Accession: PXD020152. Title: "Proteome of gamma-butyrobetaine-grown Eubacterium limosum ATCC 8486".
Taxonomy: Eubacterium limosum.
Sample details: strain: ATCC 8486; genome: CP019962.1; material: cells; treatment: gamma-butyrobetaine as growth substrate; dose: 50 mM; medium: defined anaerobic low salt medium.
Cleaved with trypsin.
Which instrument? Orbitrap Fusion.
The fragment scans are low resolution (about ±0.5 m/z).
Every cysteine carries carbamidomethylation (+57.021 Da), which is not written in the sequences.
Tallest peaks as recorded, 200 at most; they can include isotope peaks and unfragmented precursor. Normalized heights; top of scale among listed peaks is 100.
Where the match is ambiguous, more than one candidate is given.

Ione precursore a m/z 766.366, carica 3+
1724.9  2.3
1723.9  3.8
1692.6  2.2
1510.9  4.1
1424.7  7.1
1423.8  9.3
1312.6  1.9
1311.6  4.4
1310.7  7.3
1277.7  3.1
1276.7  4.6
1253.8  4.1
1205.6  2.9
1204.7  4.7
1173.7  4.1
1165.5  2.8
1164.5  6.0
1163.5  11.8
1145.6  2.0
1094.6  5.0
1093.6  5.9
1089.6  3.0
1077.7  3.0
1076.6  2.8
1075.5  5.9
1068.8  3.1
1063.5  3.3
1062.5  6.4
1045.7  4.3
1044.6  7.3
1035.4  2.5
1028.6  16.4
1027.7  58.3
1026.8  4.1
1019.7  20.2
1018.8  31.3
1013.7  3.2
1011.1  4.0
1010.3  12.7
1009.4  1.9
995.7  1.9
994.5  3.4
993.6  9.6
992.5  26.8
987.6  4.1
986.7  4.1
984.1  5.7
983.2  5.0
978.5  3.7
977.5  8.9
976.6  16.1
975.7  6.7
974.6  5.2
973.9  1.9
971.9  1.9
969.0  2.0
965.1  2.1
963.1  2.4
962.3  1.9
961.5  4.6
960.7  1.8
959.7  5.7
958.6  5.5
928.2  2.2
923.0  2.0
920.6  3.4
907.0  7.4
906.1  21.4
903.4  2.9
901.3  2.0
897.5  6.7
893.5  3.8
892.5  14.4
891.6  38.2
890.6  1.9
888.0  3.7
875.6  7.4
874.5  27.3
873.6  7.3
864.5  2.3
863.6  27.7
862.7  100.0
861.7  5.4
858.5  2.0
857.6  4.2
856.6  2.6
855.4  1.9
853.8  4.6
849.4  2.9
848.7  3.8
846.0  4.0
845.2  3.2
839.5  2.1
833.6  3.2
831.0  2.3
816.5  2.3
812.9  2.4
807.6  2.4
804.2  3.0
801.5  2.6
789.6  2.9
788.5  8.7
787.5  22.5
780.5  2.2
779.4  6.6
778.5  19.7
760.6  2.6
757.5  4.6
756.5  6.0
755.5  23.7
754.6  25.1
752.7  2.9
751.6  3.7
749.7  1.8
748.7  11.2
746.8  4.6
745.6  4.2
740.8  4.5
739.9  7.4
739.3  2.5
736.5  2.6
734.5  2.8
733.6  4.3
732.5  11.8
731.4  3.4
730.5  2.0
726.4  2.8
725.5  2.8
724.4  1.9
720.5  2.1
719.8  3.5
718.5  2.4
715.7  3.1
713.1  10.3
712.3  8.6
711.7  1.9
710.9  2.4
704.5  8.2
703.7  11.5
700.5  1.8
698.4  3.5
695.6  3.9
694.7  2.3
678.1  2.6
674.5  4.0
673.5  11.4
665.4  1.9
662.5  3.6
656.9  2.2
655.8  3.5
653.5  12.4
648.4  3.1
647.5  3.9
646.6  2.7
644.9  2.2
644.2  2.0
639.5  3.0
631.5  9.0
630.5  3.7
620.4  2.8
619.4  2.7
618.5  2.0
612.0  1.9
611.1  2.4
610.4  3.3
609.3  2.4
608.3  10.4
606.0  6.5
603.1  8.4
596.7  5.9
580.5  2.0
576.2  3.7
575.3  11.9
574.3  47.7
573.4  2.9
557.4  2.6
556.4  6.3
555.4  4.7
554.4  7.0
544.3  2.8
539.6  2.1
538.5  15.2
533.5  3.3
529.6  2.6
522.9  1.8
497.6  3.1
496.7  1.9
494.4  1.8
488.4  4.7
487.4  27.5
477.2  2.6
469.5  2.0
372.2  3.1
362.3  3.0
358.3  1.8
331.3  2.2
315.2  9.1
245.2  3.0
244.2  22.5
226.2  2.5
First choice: MITDM[Oxidation]GLLTTCGLSNVSN[Deamidated]GAPK - 0.55 or M[Oxidation]ITDMGLLTTCGLSNVSN[Deamidated]GAPK - 0.40
The fragments leave the site open.
Protein: Carbon monoxide dehydrogenase (acsE, A0A0U3EME7); Observed mass: 2296.076 Da
What each peak is for the first candidate:
| m/z | ion |
|---|---|
| 244.2 | y2 |
| 315.2 | y3 |
| 372.2 | y4 |
| 487.4 | y5 |
| 574.3 | y6 |
| 673.5 | y7 |
| 787.5 | y8 |
| 874.5 | y9 |
| 1044.6 | y11 |
| 1204.7 | y12 |
| 603.1 | y12^2+ |
| 653.5 | y13^2+ |
| 976.6 | y19^2+ |
| 608.3 | b5 |
| 778.5 | b7 |
| 891.6 | b8 |
| 1093.6 | b10 |
| 1310.7 | b12 |
| 1423.8 | b13 |
| 712.3 | b13^2+ |
| 1723.9 | b16 |
| 862.7 | b16^2+ |
| 906.1 | b17^2+ |
| 1027.7 | b20^2+ |
| 556.4 | y6-18 |
| 974.6 | b9-18 |
| 703.7 | b13-18^2+ or y14^2+ |
| 1018.8 | b20-18^2+ or y20-17^2+ |
| 488.4 | y5 M+1 |
| 575.3 | y6 M+1 |
| 609.3 | b5 M+1 |
| 674.5 | y7 M+1 |
| 779.4 | b7 M+1 |
| 788.5 | y8 M+1 |
| 875.6 | y9 M+1 |
| 892.5 | b8 M+1 |
| 1045.7 | y11 M+1 |
| 1094.6 | b10 M+1 |
| 1205.6 | y12 M+1 |
| 1311.6 | b12 M+1 |
| 1424.7 | b13 M+1 |
| 1724.9 | b16 M+1 |